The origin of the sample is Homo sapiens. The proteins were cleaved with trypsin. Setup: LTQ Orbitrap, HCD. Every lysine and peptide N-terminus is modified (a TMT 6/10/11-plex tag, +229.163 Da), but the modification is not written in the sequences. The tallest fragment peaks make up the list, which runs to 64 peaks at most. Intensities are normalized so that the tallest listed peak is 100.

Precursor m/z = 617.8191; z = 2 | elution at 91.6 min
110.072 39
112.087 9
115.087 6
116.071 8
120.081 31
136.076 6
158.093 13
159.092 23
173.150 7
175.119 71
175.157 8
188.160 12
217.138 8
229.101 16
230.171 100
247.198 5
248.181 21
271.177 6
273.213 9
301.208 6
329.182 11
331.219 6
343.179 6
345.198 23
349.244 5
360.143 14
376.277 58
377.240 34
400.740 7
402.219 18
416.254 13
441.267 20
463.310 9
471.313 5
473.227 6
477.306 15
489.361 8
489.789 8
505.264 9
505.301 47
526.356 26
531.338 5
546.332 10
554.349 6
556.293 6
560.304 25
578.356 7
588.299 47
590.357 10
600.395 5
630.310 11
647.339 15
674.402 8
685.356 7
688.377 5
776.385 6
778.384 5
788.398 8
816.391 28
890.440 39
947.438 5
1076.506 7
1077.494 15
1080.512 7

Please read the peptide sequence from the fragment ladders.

Precursor m/z 617.8191, charge 2+, neutral mass 1233.624 Da.

The y ladder begins at 19.018 (water plus a proton) and is read from the C-terminus:
y1 175.119: +156.101 = R
y 647.339: +472.220 = a gap that this step does not resolve
y 890.440: +243.101 = a mass that would fit D + Q, or E + N, or G + W
Remaining mass between the last y ion and MH+: 344.19 = D with the terminal +229.16

The b ions, taken from the N-terminus, build up from a proton (1.007):
b1 345.198: +344.191 = D with the terminal +229.16
b2 402.219: +57.021 = G
b3 588.299: +186.080 = W
b4 685.356: +97.057 = P
b5 816.391: +131.035 = M
b6 947.438: +131.047 = M
Between the last b ion and the whole peptide (MH+ - H2O): 269.18 = a mass that would fit L/I + R

From b 947.438, y 175.119 and the neutral mass: 113.08 = L/I

The peptide comes out as DGWPMMLR, calculated mass 1233.620 Da. Note that the steps do not separate L from I.

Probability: 0.99
Fragment matches:
- 230.17: intact tag
- 175.12: y1
- 588.30: b3
- 890.44: y7
- 816.39: b5
- 560.30: a3
- 159.09: Imm-W
- 345.20: b1
- 402.22: b2
- 647.34: y5
- 360.14: internal-PMM
- 158.09: y1-NH3
- 630.31: y5-NH3
- 112.09: Imm-R-NH3
- 788.40: a5
- 685.36: b4
- 271.18: y2-NH3
- 473.23: internal-PMML
- 947.44: b6